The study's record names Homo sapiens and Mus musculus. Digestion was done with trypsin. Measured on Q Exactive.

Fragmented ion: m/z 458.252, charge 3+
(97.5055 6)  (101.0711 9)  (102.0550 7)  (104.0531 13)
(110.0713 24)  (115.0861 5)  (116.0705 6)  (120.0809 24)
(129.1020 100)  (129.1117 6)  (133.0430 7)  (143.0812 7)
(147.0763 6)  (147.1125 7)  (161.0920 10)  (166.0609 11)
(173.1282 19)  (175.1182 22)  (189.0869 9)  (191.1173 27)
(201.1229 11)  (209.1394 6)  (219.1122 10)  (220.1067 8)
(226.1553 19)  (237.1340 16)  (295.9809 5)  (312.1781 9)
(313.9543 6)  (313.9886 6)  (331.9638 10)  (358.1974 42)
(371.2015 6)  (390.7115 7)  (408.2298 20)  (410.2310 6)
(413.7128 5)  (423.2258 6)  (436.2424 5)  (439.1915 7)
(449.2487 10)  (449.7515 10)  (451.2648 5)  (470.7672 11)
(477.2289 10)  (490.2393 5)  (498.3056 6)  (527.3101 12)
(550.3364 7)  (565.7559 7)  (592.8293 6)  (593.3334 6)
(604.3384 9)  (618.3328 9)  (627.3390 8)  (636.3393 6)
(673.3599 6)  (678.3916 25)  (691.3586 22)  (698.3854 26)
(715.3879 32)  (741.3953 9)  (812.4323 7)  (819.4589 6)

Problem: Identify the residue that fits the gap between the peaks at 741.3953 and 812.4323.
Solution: Gap: 71.0370 | Match: alanine (A) | Residue mass: 71.0371

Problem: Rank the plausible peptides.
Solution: TSMLKAHQVTTR
Estimated confidence: near certain, 99%

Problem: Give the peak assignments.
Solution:
ion	m/z
y1	175.1182
y5	604.3384
y6	741.3953
y6(2+)	371.2015
y7	812.4323
y8(2+)	470.7672
y9(2+)	527.3101
y10(2+)	592.8293
y11(2+)	636.3393
b2	189.0869
y11-18(2+)	627.3390
a2	161.0920
immonium Q	101.0711
immonium M	104.0531
immonium H	110.0713
immonium R	129.1117
y10(2+) 13C	593.3334

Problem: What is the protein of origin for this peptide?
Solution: Dynamin-like GTPase OPA1, mitochondrial (OPA1, O60313, Homo sapiens), residues 531 to 542 (not unique: other genes encoding it, 1).

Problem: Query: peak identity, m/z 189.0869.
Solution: m/z 189.0869, ion b2, the first 2 residues (TS), charge 1+.

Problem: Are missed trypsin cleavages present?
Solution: Yes, 1: after K5.

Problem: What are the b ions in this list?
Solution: b2.